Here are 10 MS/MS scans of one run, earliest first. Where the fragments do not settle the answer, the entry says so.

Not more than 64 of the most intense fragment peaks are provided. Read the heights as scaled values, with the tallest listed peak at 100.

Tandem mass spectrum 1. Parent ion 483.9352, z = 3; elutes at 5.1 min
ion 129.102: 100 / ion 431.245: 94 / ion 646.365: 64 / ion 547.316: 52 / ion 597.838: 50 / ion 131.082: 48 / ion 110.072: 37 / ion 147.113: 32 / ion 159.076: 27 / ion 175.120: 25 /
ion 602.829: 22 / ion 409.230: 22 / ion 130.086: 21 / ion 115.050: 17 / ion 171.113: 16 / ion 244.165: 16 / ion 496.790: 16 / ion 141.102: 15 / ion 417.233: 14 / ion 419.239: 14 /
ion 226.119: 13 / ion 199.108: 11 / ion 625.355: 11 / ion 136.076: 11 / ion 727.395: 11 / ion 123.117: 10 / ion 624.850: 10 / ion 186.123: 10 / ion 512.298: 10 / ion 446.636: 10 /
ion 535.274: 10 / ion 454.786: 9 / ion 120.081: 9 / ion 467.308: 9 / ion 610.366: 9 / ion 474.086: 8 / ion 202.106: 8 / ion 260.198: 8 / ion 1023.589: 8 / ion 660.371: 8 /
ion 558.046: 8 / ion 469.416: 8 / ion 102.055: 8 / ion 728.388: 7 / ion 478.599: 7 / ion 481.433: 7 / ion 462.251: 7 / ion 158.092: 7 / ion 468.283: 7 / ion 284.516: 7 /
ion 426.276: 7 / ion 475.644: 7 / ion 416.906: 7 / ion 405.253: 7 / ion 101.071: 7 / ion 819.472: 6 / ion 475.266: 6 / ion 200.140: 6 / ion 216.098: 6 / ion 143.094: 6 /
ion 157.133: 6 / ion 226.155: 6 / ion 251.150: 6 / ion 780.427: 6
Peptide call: SAPTTGGVK(gg)KPHR - medium, 70%; or SAPTTGGVKK(gg)PHR - very low, 30%
These differ only in where the modification sits.
Matched peaks for the leading candidate:
* 175.120 = y1
* 409.230 = y3
* 468.283 = y7(2+)
* 496.790 = y8(2+)
* 547.316 = y9(2+)
* 597.838 = y10(2+)
* 646.365 = y11(2+)
* 431.245 = y11(3+)
* 159.076 = b2
* 158.092 = y1-NH3
* 131.082 = a2
* 216.098 = internal TGG
* 110.072 = imm H

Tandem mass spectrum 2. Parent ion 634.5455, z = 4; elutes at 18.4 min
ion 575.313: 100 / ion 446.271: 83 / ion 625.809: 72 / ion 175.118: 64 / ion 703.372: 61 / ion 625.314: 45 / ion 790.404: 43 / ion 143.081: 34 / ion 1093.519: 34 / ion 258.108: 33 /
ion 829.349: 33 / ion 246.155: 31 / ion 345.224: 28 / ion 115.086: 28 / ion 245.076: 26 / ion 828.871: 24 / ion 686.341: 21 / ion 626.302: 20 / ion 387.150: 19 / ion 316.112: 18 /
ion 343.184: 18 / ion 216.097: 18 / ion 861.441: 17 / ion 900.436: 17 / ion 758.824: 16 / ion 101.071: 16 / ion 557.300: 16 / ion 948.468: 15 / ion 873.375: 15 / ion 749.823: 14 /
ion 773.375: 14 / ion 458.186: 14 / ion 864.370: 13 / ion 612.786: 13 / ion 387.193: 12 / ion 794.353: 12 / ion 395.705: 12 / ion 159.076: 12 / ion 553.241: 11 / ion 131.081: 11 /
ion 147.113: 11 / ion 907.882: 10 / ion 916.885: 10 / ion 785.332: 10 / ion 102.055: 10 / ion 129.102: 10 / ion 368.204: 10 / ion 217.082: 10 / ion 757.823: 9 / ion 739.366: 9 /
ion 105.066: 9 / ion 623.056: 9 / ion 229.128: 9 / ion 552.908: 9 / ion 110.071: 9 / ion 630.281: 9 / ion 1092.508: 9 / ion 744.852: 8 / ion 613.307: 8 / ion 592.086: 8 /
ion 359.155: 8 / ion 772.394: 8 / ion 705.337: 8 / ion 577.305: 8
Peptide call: AADEAGQKDK(gg)DGDTASASQETVAR - low, 55%; or AADEAGQK(gg)DKDGDTASASQETVAR - low, 40%
These differ only in where the modification sits.
Matched peaks for the leading candidate:
* 175.118 = y1
* 246.155 = y2
* 345.224 = y3
* 446.271 = y4
* 575.313 = y5
* 703.372 = y6
* 790.404 = y7
* 395.705 = y7(2+)
* 861.441 = y8
* 948.468 = y9
* 143.081 = b2
* 258.108 = b3
* 387.150 = b4
* 458.186 = b5
* 758.824 = b14(2+)
* 794.353 = b15(2+)
* 873.375 = b17(2+)
* 229.128 = y2-NH3
* 557.300 = y5-H2O
* 686.341 = y6-NH3
* 343.184 = y6-H2O(2+)
* 772.394 = y7-H2O
* 773.375 = y7-NH3
* 387.193 = y7-NH3(2+)
* 749.823 = b14-H2O(2+)
* 785.332 = b15-H2O(2+)
* 829.349 = b16-NH3(2+)
* 864.370 = b17-H2O(2+)
* 907.882 = b18-H2O(2+)
* 115.086 = a2
* 359.155 = a4
* 630.281 = prec-NH3(4+)
* 131.081 = internal AS-CO
* 159.076 = internal AS
* 216.097 = internal SQ
* 217.082 = internal DT
* 245.076 = internal DE
* 316.112 = internal ADE
* 101.071 = imm Q
* 102.055 = imm E

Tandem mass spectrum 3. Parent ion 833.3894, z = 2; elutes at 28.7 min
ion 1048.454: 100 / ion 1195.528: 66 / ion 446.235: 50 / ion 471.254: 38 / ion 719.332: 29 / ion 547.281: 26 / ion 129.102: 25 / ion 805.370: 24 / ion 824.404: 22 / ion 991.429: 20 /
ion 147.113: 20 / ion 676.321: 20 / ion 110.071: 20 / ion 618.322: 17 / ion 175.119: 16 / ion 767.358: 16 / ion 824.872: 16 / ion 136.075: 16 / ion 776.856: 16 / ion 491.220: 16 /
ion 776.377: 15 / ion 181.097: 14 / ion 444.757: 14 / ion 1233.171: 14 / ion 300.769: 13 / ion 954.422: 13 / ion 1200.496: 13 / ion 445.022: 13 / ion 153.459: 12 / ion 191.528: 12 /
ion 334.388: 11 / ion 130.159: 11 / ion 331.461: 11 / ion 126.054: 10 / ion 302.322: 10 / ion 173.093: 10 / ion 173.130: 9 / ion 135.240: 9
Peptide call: LDK(gg)FGGEEETPSSR - high, 99%
Matched intensity: 56%
Bond coverage: 10 of 13
Matched peaks:
* 175.119 = y1
* 446.235 = y4
* 547.281 = y5
* 676.321 = y6
* 805.370 = y7
* 991.429 = y9
* 1048.454 = y10
* 1195.528 = y11
* 719.332 = y12(2+)
* 776.856 = y13(2+)
* 471.254 = b3
* 618.322 = b4
* 824.872 = prec-NH3(2+)

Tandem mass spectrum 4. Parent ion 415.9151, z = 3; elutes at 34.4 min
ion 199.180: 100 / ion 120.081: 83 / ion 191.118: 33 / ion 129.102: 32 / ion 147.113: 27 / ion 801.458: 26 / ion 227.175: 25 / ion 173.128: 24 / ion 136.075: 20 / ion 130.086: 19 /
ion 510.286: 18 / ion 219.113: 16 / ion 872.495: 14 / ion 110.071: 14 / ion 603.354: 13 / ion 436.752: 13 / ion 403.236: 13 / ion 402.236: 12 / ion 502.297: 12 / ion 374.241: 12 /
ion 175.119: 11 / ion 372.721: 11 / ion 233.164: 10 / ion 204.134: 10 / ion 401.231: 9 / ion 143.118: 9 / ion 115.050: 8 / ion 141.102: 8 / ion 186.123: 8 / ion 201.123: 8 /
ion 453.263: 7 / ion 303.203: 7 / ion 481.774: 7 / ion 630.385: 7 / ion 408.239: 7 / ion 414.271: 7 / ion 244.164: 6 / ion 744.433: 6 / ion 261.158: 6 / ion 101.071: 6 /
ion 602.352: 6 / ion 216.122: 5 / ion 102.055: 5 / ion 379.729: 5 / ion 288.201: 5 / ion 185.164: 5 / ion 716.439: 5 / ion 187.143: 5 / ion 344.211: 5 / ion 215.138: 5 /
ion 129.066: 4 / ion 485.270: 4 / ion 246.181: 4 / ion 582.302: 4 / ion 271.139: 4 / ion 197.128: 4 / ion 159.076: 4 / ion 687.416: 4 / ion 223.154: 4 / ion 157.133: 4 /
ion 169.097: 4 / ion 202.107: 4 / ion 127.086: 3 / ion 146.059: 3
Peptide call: K(gg)SGKTKAGINK - medium, 75%; or KSGKTK(gg)AGINK - very low, 15%; or KSGK(gg)TKAGINK - very low, 10%
These differ only in where the modification sits.
Matched peaks for the leading candidate:
* 147.113 = y1
* 261.158 = y2
* 374.241 = y3
* 502.297 = y5
* 630.385 = y6
* 744.433 = b6
* 372.721 = b6(2+)
* 408.239 = b7(2+)
* 872.495 = b8
* 436.752 = b8(2+)
* 129.102 = y1-H2O
* 130.086 = y1-NH3
* 485.270 = y5-NH3
* 716.439 = a6

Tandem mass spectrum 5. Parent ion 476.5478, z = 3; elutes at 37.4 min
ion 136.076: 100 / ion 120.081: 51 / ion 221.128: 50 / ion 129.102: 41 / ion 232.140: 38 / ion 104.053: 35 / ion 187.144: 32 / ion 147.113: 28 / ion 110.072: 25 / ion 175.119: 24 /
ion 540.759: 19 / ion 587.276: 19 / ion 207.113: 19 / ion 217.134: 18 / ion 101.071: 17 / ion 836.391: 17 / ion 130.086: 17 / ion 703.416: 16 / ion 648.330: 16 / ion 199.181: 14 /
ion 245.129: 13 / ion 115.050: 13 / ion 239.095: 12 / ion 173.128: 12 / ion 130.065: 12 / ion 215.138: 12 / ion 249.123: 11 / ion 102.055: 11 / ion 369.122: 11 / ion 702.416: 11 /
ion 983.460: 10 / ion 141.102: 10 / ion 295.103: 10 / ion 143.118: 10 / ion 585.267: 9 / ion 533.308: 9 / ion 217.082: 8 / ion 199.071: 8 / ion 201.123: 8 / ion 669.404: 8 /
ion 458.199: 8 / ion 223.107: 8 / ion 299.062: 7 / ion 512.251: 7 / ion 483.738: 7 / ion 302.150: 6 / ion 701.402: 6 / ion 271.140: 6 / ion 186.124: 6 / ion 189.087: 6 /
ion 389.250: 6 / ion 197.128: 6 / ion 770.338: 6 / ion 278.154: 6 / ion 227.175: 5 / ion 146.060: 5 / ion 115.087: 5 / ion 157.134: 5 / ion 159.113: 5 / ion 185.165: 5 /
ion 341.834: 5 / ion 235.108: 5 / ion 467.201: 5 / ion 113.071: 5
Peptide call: ESMPFGMDSGK(gg)K - high, 99%
Matched intensity: 30%
Bond coverage: 8 of 11
Matched peaks:
* 147.113 = y1
* 389.250 = y2
* 533.308 = y4
* 648.330 = y5
* 836.391 = y7
* 983.460 = y8
* 540.759 = y9(2+)
* 217.082 = b2
* 129.102 = y1-H2O
* 130.086 = y1-NH3
* 199.071 = b2-H2O
* 102.055 = a1
* 189.087 = a2
* 302.150 = internal PFG
* 104.053 = imm M
* 120.081 = imm F

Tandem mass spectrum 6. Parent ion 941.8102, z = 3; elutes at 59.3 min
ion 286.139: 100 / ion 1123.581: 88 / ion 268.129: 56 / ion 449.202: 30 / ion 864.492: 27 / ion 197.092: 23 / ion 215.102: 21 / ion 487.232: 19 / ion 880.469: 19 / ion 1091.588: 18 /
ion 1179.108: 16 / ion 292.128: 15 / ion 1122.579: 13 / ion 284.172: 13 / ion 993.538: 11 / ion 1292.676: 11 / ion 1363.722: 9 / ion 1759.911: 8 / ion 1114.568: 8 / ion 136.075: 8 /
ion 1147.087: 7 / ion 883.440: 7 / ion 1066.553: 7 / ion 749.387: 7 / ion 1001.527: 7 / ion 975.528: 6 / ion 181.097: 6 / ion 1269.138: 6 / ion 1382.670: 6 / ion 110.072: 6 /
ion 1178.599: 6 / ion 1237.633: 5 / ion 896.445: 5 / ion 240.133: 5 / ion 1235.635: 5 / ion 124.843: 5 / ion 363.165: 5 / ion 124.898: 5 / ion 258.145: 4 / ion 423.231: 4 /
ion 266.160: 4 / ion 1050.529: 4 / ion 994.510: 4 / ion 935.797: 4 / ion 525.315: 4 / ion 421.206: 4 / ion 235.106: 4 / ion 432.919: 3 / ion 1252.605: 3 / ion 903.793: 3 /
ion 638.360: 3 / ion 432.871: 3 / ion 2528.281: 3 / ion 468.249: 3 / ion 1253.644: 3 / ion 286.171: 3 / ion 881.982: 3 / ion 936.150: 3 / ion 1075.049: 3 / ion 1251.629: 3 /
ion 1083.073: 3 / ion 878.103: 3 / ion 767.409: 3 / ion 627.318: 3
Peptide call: (ac)-MATAYQPMKPGK(gg)AGLEEPLEQIHK - fairly high, 90%
Matched intensity: 21%
Bond coverage: 8 of 23
Matched peaks:
* 284.172 = y2
* 525.315 = y4
* 864.492 = y7
* 993.538 = y8
* 1122.579 = y9
* 1292.676 = y11
* 1363.722 = y12
* 880.469 = y15(2+)
* 266.160 = y2-H2O
* 975.528 = y8-H2O
* 1001.527 = y17-NH3(2+)
* 935.797 = prec-H2O(3+)
* 363.165 = internal AYQ
* 638.360 = internal PGK(gg)AGL
* 110.072 = imm H
* 136.075 = imm Y

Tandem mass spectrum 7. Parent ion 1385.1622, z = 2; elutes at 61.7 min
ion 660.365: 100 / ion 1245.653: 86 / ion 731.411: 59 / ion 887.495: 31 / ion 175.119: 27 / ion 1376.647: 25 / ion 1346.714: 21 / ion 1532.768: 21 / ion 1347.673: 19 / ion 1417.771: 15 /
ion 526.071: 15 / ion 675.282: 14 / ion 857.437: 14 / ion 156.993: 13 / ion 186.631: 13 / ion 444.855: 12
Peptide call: (ac)-MSSTKDMSTVQNATPFNGVAPSTTVR - fairly high, 90%
Matched intensity: 75%
Bond coverage: 7 of 25
Matched peaks:
* 175.119 = y1
* 660.365 = y6
* 731.411 = y7
* 887.495 = y9
* 1245.653 = y12
* 1346.714 = y13
* 1417.771 = y14
* 1376.647 = prec-NH3(2+)

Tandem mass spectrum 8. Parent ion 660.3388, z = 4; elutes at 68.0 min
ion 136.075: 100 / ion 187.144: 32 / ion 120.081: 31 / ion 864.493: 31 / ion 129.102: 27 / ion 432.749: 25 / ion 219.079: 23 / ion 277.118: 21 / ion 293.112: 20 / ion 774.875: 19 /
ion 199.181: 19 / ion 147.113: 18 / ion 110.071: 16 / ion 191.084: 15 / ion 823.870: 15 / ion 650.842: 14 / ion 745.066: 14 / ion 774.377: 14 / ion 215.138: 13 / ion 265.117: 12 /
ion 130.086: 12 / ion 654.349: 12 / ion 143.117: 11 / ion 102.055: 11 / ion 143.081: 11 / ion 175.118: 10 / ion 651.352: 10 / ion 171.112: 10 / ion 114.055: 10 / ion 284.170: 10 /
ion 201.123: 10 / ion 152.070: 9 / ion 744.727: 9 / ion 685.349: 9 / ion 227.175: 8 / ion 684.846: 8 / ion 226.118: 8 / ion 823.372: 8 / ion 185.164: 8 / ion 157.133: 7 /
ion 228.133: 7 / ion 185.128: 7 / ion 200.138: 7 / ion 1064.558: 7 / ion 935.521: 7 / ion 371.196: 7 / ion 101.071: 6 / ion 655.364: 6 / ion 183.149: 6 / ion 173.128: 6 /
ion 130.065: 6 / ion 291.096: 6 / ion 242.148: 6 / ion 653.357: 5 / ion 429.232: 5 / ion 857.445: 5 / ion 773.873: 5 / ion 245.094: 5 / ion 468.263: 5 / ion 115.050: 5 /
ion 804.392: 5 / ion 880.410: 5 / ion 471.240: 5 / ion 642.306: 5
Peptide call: (ac)-MAYEPMKPTK(gg)AGLEAPLEQIHK - low, 45%; or (ac)-MAYEPMK(gg)PTKAGLEAPLEQIHK - low, 40%
These differ only in where the modification sits.
Matched peaks for the leading candidate:
* 147.113 = y1
* 284.170 = y2
* 654.349 = y5
* 864.493 = y7
* 432.749 = y7(2+)
* 935.521 = y8
* 468.263 = y8(2+)
* 1064.558 = y9
* 653.357 = y12(2+)
* 245.094 = b2
* 129.102 = y1-H2O
* 130.086 = y1-NH3
* 242.148 = internal AGL
* 101.071 = imm Q
* 102.055 = imm E
* 110.071 = imm H
* 136.075 = imm Y

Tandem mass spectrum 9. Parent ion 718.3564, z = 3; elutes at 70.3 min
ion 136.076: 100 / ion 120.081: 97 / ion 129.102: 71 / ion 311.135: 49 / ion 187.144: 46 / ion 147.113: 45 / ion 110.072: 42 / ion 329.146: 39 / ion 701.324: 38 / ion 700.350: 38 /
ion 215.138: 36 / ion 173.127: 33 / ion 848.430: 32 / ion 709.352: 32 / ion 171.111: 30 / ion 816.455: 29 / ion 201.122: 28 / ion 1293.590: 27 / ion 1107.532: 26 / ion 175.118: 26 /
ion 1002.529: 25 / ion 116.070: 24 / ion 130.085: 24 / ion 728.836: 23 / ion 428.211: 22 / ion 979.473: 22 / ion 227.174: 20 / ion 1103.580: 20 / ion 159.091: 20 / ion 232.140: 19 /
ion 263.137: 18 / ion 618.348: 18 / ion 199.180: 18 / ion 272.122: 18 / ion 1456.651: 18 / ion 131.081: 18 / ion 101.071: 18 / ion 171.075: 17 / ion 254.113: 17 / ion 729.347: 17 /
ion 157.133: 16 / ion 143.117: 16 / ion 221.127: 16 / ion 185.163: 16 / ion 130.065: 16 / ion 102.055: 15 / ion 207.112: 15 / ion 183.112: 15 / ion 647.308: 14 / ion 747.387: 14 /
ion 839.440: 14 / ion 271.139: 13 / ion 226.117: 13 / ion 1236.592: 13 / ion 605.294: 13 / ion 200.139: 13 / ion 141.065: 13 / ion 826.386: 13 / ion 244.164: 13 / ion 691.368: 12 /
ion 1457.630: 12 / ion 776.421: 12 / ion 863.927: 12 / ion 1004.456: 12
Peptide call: (ac)-AGTGVVAVYGEGAMTETK(gg)QK - high, 98%
Matched intensity: 40%
Bond coverage: 13 of 19
Matched peaks:
* 147.113 = y1
* 618.348 = y4
* 747.387 = y5
* 848.430 = y6
* 979.473 = y7
* 1107.532 = y9
* 1236.592 = y10
* 1293.590 = y11
* 647.308 = y11(2+)
* 1456.651 = y12
* 728.836 = y12(2+)
* 171.075 = b2
* 272.122 = b3
* 329.146 = b4
* 428.211 = b5
* 129.102 = y1-H2O
* 130.085 = y1-NH3
* 254.113 = b3-H2O
* 311.135 = b4-H2O
* 101.071 = imm Q
* 102.055 = imm E
* 136.076 = imm Y

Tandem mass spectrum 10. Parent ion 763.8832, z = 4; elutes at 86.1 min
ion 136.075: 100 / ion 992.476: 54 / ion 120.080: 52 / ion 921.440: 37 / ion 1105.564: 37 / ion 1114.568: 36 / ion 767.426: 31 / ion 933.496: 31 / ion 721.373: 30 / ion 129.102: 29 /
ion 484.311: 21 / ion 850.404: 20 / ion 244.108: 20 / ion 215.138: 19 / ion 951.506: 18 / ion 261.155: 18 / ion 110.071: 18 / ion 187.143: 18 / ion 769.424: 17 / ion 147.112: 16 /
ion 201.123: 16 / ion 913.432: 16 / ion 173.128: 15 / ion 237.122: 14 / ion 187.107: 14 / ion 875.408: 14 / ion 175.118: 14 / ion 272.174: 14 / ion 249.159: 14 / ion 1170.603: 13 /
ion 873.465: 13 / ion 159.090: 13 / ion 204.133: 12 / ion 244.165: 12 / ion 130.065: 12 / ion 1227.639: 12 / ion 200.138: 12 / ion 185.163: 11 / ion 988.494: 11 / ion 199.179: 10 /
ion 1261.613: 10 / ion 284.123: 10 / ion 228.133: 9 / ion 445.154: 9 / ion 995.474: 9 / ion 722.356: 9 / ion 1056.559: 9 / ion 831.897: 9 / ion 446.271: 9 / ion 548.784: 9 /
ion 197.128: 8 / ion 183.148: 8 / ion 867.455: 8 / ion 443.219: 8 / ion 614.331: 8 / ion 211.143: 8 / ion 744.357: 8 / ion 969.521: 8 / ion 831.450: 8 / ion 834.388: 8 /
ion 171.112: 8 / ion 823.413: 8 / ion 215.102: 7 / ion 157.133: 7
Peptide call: KLELPADPSYLYDVDDIIAAEGSMK(gg)GK - high, 99%
Matched intensity: 52%
Bond coverage: 13 of 26
Matched peaks:
* 147.112 = y1
* 204.133 = y2
* 446.271 = y3
* 850.404 = y7
* 921.440 = y8
* 992.476 = y9
* 1105.564 = y10
* 831.897 = y15(2+)
* 913.432 = y16(2+)
* 484.311 = b4
* 767.426 = b7
* 951.506 = b9
* 1114.568 = b10
* 1227.639 = b11
* 614.331 = b11(2+)
* 129.102 = y1-H2O
* 187.107 = y2-NH3
* 933.496 = b9-H2O
* 548.784 = b10-H2O(2+)
* 183.148 = internal LP-CO
* 211.143 = internal LP
* 215.102 = internal DV
* 284.123 = internal PAD
* 445.154 = internal DVDD
* 136.075 = imm Y

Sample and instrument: Sample source (organism): Arabidopsis thaliana. Sample details: material: seedling; treatment: dexamethasone (DEX); dose: 10 uM; time: 6 h; medium: Murashige and Skoog medium; extract: ubiquitin remnant (K-ε-GG) peptide immunoprecipitation. Proteins were proteolysed with trypsin. Tandem mass spectra were obtained on Q Exactive Plus by means of HCD fragmentation.